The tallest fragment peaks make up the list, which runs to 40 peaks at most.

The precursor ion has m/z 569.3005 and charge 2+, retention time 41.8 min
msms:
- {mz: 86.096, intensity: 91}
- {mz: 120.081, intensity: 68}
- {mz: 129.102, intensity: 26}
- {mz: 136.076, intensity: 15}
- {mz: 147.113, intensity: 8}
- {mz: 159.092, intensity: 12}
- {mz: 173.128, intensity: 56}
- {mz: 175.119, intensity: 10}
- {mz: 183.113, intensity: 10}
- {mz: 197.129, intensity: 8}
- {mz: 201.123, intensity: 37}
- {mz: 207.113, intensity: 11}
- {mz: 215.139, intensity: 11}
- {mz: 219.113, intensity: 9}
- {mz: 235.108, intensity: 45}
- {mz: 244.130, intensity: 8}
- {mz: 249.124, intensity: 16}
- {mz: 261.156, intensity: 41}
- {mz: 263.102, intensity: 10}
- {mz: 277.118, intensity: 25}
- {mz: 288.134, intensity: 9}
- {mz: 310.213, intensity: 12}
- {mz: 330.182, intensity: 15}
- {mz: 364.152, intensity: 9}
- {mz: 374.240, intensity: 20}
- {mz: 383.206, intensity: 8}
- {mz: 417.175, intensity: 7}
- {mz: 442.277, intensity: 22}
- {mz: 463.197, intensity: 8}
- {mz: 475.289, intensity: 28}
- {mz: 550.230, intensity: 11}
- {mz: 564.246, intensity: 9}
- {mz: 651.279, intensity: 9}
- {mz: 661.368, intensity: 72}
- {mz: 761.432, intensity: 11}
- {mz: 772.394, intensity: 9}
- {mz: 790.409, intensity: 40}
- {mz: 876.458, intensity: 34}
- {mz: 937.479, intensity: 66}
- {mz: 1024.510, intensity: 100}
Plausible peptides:
  ISFEWTINK [0.99]
PTMs: none; Matched intensity: 86%; Bond coverage: 8 of 8; Neutral mass: 1136.586 Da; Stretches of unproven order: none
Fragment assignments: y1 147.113, y2 261.156, y3 374.240, y4 475.289, y5 661.368, y6 790.409, y7 937.479, y8 1024.510, b2 201.123, y1-H2O 129.102, y2-NH3 244.130, y6-H2O 772.394, b2-H2O 183.113, b3-H2O 330.182, a2 173.128, int TI-H2O 197.129, int SF-CO 207.113, int TI 215.139, int SF 235.108, int FE-CO 249.124, int FE 277.118, int WT 288.134, int SFE 364.152, int EWT 417.175, int FEW 463.197, int SFEW 550.230, int FEWT 564.246, Imm-L/I 86.096, Imm-F 120.081, Imm-W 159.092

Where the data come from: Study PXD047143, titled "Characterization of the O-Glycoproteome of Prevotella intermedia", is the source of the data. The sample under study is from Prevotella intermedia ATCC 25611 = DSM 20706. Enzyme used for proteolysis: trypsin. Instrument = Orbitrap Fusion Lumos.